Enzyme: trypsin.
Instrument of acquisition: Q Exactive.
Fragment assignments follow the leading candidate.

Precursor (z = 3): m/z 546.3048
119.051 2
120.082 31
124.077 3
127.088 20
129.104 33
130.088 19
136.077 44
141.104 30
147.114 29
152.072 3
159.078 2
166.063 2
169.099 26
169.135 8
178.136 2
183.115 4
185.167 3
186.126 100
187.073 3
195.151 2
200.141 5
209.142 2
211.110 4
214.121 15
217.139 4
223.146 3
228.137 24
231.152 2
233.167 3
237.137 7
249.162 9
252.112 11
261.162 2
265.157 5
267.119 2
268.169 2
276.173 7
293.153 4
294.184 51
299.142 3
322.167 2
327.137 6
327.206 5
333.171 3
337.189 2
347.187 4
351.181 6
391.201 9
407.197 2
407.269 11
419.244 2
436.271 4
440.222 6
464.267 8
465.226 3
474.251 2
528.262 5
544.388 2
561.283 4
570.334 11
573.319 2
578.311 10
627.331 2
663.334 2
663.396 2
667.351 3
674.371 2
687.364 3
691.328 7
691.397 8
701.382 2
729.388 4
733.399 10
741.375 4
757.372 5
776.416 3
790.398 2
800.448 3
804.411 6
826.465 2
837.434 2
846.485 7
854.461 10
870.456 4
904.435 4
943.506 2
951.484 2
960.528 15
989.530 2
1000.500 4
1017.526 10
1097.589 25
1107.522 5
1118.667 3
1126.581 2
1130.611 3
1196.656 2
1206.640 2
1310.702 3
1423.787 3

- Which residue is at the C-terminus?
  Lysine, written K.

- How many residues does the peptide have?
  It contains 13 residues.

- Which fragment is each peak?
  * 186.13 = a2
* 294.18 = y2
* 136.08 = immonium Y
* 129.10 = y1-H2O
* 120.08 = immonium F
* 147.11 = y1
* 1097.59 = y8
* 228.14 = int. LN
* 130.09 = y1-NH3
* 960.53 = y7
* 214.12 = b2
* 407.27 = y3
* 570.33 = y4
* 252.11 = int. HN
* 733.40 = y5
* 391.20 = int. NLY
* 464.27 = int. LNVH
* 276.17 = y2-H2O
* 846.49 = y6
* 237.14 = int. VH
* 351.18 = int. NVH
* 327.14 = int. YY
* 440.22 = int. LYY
* 528.26 = int. HNLY
* 200.14 = int. LN-CO
* 327.21 = b3
* 465.23 = int. NVHN
* 1310.70 = y10
* 1423.79 = y11
* 299.14 = int. YY-CO
* 233.17 = int. IF-CO
* 209.14 = int. VH-CO
* 1196.66 = y9
* 943.51 = y7-NH3
* 261.16 = int. IF

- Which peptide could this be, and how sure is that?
  NVLNVHNLYYIFK [high, 90%]

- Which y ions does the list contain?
  y1, y2, y3, y4, y5, y6, y7, y8, y9, y10 and y11.

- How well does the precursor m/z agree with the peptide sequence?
  From the calculated m/z, 546.2997, an error of +9.3 ppm follows.

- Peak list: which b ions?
  b2 and b3.

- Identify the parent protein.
  ABC transporter I family member 1, putative (PF3D7_0319700, O97278), residues 2980 to 2992.